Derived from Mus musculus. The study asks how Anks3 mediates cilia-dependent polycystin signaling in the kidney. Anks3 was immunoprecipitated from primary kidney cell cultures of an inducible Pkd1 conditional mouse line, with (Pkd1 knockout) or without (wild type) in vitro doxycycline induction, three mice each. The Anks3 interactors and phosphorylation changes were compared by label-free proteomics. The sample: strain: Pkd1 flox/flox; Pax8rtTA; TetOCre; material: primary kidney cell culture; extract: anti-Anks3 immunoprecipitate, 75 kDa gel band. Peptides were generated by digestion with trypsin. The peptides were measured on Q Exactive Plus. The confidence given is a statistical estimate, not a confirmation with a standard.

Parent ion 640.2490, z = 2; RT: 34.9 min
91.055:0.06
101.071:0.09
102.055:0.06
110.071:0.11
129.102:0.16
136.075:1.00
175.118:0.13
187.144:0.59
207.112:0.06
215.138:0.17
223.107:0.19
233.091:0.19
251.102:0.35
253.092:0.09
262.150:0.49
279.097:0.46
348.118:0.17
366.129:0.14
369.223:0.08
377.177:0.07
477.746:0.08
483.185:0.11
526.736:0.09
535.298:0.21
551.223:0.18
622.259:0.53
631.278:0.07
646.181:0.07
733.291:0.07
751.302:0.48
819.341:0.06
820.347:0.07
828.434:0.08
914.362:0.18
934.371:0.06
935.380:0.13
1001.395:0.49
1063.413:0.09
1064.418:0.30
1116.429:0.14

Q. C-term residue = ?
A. R = arginine.

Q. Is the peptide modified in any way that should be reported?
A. Yes, propionamide on C7.

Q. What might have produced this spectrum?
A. YDSYEAC(pam)DSR (confidence 0.90)

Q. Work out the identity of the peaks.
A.
immonium E 102.055
immonium Y 136.075
y1 175.118
a2 251.102
y2 262.150
b2 279.097
b3-18 348.118
b3 366.129
y3 377.177
y4 551.223
y5 622.259
y6-18 733.291
y6 751.302
y7 914.362
y8 1001.395
y9 1116.429

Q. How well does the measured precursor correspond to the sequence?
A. The theoretical m/z is 640.2484, which gives an error of +0.9 ppm.

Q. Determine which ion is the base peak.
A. The ion observed at m/z 136.075 is immonium Y. It represents the immonium ion of tyrosine.